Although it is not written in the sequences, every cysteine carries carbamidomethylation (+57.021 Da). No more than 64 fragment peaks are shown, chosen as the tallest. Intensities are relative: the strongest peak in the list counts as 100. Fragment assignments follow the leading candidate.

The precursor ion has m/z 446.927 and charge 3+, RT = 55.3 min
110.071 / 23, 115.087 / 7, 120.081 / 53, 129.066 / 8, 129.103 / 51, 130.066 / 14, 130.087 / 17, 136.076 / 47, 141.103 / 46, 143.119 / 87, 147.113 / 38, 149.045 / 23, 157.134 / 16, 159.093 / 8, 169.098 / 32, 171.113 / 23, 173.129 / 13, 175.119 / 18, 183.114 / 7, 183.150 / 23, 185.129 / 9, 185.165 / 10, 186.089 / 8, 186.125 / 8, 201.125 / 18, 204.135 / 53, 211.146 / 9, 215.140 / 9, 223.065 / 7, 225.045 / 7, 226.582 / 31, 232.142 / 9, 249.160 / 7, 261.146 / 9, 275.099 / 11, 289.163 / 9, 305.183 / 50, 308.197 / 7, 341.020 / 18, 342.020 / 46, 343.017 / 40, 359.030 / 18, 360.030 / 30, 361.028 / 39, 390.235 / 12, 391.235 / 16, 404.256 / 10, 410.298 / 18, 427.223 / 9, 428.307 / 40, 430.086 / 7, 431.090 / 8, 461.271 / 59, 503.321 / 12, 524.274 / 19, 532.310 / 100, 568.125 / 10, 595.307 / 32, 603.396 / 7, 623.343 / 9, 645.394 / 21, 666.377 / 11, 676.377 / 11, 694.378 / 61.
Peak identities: 147.113 y1, 204.135 y2, 305.183 y3, 404.256 y4, 461.271 y5, 532.310 y6, 645.394 y7, 169.098 b2, 595.307 b6, 694.378 b7, 129.103 y1-H2O, 130.087 y1-NH3, 186.125 y2-H2O, 141.103 a2, 308.197 int PPL, 427.223 int PLTD, 524.274 int PPLTD, 623.343 int PPLTDV
Likeliest peptide: APPLTDVIAGVTGK
Chance of being right: 99%
Calculated mass: 1337.7555 Da
Matched intensity: 42%
Bond coverage: 9 of 13
Observed mass: 1337.759 Da
Order taken from the database: A1-P2, P3-D6

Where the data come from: Organism: Arabidopsis thaliana. Experimental condition: strain: Col-0; genotype: wild type; treatment: 15N metabolic labelling. Digestion of the proteins employed trypsin. The measurements used Orbitrap Exploris 240 as the mass spectrometer and HCD for fragmentation.